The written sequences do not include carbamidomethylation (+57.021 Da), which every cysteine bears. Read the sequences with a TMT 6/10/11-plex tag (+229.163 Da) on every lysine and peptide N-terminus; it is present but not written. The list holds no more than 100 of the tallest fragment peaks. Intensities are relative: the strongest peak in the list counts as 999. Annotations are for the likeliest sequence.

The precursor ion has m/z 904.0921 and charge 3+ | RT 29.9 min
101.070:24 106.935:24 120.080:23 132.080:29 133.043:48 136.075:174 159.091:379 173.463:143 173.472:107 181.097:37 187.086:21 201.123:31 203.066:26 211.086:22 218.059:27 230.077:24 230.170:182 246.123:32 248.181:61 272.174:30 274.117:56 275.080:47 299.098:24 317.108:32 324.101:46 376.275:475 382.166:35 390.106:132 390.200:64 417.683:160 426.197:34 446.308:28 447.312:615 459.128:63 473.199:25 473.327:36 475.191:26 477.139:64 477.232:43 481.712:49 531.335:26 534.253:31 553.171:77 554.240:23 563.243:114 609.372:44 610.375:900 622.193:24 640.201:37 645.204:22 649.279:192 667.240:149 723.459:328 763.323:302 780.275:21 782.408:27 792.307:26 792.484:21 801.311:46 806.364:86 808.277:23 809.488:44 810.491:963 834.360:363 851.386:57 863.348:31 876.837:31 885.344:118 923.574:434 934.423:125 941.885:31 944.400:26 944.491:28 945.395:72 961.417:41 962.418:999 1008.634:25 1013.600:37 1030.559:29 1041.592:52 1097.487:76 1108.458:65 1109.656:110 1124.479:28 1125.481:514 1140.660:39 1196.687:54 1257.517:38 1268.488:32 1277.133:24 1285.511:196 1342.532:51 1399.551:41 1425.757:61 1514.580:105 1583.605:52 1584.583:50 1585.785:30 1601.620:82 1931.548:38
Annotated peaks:
376.275 y1
447.312 y2
610.375 y3
723.459 y4
810.491 y5
923.574 y6
1109.656 y7
1196.687 y8
1425.757 y11
1585.785 y12
390.200 b1
477.232 b2
534.253 b3
649.279 b4
763.323 b5
834.360 b6
962.418 b7
1125.481 b8
1285.511 b9
1342.532 b10
1399.551 b11
1514.580 b12
1601.620 b13
792.484 y5-H2O
944.400 b7-H2O
945.395 b7-NH3
1108.458 b8-NH3
1268.488 b9-NH3
1583.605 b13-H2O
1584.583 b13-NH3
806.364 a6
934.423 a7
1097.487 a8
1257.517 a9
201.123 LS internal
203.066 DS internal
218.059 CG internal
230.077 DN internal
246.123 SW-CO internal
274.117 SW internal
275.080 CGG internal
317.108 GGDS internal
324.101 YC internal
390.106 CGGD internal
101.070 imm. Q
133.043 imm. C(cam)
136.075 imm. Y
159.091 imm. W
230.170 whole tag
Peptide matches:
* CSGDNAQYCGGDSWLSLYAK: 99%
Elemental formula: C111[13C]8H178N28[15N]2O38S2
Monoisotopic mass: 2709.2569 Da
Error: -0.9 ppm
Explained intensity: 79%
Observed mass: 2709.254 Da

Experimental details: The origin of the sample is Thermochaetoides thermophila. Sample details: strain: CGMCC 3.17990; material: mycelium; medium: CCM medium; time: 3 days growth; temperature: 30, 50 and 55 °C mixed in one TMT set; fraction: 5. Proteolytic enzyme: trypsin. The instrument in this experiment was Q Exactive Plus; ions were fragmented by HCD.